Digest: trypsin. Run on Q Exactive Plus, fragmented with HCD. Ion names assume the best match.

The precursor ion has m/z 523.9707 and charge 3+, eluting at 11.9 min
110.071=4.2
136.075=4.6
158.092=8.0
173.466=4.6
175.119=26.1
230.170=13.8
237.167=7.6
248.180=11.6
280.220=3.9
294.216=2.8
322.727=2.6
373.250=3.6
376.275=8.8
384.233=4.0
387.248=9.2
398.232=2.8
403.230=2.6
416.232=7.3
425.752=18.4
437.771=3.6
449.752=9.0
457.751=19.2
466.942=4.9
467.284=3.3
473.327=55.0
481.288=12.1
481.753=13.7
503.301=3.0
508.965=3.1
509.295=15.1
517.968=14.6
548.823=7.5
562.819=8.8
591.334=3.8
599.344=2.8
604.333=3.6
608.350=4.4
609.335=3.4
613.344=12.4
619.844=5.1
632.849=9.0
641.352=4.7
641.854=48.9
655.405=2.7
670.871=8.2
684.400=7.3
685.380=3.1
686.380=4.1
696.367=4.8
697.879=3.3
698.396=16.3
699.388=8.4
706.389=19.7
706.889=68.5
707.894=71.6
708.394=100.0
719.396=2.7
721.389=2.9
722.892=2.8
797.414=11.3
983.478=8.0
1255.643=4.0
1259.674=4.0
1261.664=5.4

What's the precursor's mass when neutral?
The value is 1568.890 Da, the product of (m/z − 1.00728) and 3.

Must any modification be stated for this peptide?
Reportable modification: yes; a TMT 6/10/11-plex tag on the N-terminus and a TMT 6/10/11-plex tag on K1.

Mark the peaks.
175.119 [y1 +R] | 609.335 [y5] | 696.367 [y6 +S] | 797.414 [y7 +T] | 983.478 [y9 +GE] | 294.216 [b1(2+) +[TMT6plex]-K[TMT6plex]] | 322.727 [b2(2+) +G] | 387.248 [b3(2+) +E] | 437.771 [b4(2+) +T] | 481.288 [b5(2+) +S] | 562.819 [b6(2+) +Y] | 613.344 [b7(2+) +T] | 641.854 [b8(2+) +G] | 698.396 [b9(2+) +L] | 158.092 [y1-NH3] | 604.333 [b7-H2O(2+)] | 632.849 [b8-H2O(2+)] | 517.968 [p-H2O(3+)] | 136.075 [immonium Y] | 230.170 [whole tag]

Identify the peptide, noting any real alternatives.
1. [TMT6plex]-K[TMT6plex]GETSYTGLR | 0.99

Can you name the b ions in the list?
b1, b2, b3, b4, b5, b6, b7, b8 and b9.

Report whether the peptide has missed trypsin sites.
Number missed: 1, directly after K1.

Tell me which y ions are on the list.
y1, y5, y6, y7 and y9.

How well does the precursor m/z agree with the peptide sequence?
The theoretical m/z is 523.9715, which gives an error of -1.6 ppm.